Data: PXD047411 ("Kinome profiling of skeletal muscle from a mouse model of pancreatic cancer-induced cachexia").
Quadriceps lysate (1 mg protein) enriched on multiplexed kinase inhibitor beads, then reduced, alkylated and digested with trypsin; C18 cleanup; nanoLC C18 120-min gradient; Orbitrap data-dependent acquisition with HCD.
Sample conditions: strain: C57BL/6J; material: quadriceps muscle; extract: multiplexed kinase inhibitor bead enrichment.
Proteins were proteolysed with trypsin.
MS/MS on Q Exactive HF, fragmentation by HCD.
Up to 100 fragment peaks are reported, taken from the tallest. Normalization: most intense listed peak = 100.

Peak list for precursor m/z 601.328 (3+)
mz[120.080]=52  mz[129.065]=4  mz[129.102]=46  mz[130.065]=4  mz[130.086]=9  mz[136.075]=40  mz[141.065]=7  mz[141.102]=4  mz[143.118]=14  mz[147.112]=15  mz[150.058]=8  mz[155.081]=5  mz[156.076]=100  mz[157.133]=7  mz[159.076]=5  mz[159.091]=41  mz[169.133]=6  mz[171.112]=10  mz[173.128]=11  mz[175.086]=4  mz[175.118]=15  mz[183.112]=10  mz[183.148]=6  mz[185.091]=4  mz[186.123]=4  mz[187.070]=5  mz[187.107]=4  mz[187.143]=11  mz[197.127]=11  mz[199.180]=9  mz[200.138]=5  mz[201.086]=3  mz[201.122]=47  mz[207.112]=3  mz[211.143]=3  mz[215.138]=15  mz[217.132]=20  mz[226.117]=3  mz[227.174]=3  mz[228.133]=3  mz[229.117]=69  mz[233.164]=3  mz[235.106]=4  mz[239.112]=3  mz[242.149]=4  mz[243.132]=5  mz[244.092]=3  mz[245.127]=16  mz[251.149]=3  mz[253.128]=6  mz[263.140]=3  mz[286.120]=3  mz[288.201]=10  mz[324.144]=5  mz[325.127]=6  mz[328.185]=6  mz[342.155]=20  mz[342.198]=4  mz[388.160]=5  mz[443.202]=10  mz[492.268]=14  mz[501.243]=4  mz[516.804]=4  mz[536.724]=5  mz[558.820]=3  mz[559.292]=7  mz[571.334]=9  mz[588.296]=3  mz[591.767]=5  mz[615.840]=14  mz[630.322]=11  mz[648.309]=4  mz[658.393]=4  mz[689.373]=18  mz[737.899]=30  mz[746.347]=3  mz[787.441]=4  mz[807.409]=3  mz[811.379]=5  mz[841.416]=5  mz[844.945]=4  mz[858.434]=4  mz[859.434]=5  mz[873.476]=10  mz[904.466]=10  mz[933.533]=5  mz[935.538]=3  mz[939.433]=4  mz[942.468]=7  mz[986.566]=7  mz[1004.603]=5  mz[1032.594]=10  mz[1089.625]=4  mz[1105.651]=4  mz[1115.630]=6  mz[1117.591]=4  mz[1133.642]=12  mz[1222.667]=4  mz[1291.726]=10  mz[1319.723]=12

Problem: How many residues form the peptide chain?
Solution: It has 16 residues.

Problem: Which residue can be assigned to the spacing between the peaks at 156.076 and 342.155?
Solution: The match is tryptophan (W): gap 186.079, residue mass 186.079.

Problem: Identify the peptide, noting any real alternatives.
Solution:
1. IDVPFIGRPPPAVTWH (prob. 0.99)

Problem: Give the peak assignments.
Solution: 120.080 = imm. F, 143.118 = IG-CO internal, 156.076 = y1, 159.091 = imm. W, 169.133 = VP-CO internal, 171.112 = IG internal, 197.127 = VP internal, 201.122 = a2, 217.132 = PF-CO internal, 229.117 = b2, 245.127 = PF internal, 324.144 = y2-H2O, 328.185 = b3, 342.155 = y2, 443.202 = y3, 492.268 = y13+++, 559.292 = y10++, 571.334 = PFIGR internal, 615.840 = y11++, 689.373 = y12++, 737.899 = y13++, 787.441 = y14++, 807.409 = y7, 844.945 = y15++, 904.466 = y8, 1117.591 = y10